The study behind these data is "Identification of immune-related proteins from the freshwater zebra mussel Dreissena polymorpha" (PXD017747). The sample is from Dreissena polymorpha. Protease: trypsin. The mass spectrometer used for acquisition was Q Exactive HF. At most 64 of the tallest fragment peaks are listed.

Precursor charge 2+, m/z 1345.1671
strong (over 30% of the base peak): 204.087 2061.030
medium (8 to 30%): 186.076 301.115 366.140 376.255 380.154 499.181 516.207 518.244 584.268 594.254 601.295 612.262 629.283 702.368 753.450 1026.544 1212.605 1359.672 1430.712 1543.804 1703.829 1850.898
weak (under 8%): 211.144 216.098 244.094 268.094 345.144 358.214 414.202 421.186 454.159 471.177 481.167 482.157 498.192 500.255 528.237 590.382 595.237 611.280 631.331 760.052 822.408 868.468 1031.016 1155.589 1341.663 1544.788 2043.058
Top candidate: TNEGNIPIFC[Carbamidomethyl]LAFGESADYTLTKK (confident)
Calculated monoisotopic mass: 2688.3105 Da | Error: +3.4 ppm | Share of listed intensity explained: 64% | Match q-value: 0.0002 | From protein: Uncharacterized protein (DPMN_117771, A0A9D4JPL9) | Position in protein: 403-426 | Protein's organism: Dreissena polymorpha | Order taken from the database: T1-N2, G4-N5, P7-I8, S16-A17, T20-L21, T22-K24
Peak identities:
internal-IP 211.144
b2 216.098
internal-NE 244.094
internal-NEG 301.115
b3 345.144
internal-PIF 358.214
y3 376.255
b5-H2O 498.192
b5-NH3 499.181
b5 516.207
internal-PIFC[Carbamidomethyl] 518.244
y5 590.382
a6 601.295
b6-H2O 611.280
b6-NH3 612.262
b6 629.283
internal-PIFC[Carbamidomethyl]L 631.331
internal-PIFC[Carbamidomethyl]LA 702.368
y6 753.450
b8-NH3 822.408
y7 868.468
y9 1026.544
y18^2 1031.016
y10 1155.589
y11 1212.605
y12-H2O 1341.663
y12 1359.672
y13 1430.712
y14 1543.804
y15 1703.829
y16 1850.898
y18-H2O 2043.058
y18 2061.030